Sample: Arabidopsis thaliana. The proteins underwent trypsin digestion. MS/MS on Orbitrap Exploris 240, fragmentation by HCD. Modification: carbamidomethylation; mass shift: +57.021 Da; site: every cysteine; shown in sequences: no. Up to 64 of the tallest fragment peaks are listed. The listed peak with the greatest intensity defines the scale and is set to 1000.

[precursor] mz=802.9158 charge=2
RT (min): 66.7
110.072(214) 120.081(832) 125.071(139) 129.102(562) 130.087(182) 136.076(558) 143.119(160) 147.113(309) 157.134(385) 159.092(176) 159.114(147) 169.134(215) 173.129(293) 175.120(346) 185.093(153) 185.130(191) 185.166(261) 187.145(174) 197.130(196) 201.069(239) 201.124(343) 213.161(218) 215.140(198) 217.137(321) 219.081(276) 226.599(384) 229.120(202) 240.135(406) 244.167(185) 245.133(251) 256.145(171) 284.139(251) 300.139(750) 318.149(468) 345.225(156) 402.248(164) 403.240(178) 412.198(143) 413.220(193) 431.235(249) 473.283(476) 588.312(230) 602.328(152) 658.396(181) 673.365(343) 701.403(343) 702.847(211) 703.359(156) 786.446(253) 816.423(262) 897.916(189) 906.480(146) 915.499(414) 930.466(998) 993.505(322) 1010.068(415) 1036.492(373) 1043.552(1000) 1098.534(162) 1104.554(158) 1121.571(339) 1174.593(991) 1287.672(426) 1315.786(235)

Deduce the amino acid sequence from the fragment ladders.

A precursor at m/z 802.9158 with charge 2+ means a neutral mass of 1603.817 Da.

The y-ion series, read from the C-terminus, with a start of 19.018 (water plus a proton):
y1 175.120: +156.102 = R
y3 345.225: +170.105 = a mass that would fit A + V, or G + L/I
y4 402.248: +57.023 = G
y5 473.283: +71.035 = A
y6 588.312: +115.029 = D
y7 701.403: +113.091 = L/I
y8 816.423: +115.020 = D
y9 930.466: +114.043 = N
y10 1043.552: +113.086 = L/I
y11 1174.593: +131.041 = M
y12 1287.672: +113.079 = L/I
The whole peptide (MH+) lies 317.15 above the last y ion, matching a gap that this step does not resolve

The b series goes from the N-terminus, and its starting value is a proton (1.007):
b2 219.081: +218.074 = a mass that would fit A + M(+15.99), or M + S
b3 318.149: +99.068 = V
b4 431.235: +113.086 = L/I

So far the sequence reads {218.074}VLMLNDLDAG{170.105}R, with masses in place of the unread parts. I and L are not distinguished.

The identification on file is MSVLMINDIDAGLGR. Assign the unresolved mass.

MS accounts for the 218.074 gap (calc. 218.073).
LG accounts for the 170.105 gap (calc. 170.106).
Peptide mass: 1603.806 Da (calculated).

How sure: 0.99
Matched peaks: y1 at 175.120; b2-H2O at 201.069; b2 at 219.081; b3-H2O at 300.139; b3 at 318.149; y3 at 345.225; y4 at 402.248; a4 at 403.240; b4-H2O at 413.220; b4 at 431.235; y5 at 473.283; y6 at 588.312; y7 at 701.403; y8 at 816.423; y9 at 930.466; y10 at 1043.552; y11 at 1174.593; y12 at 1287.672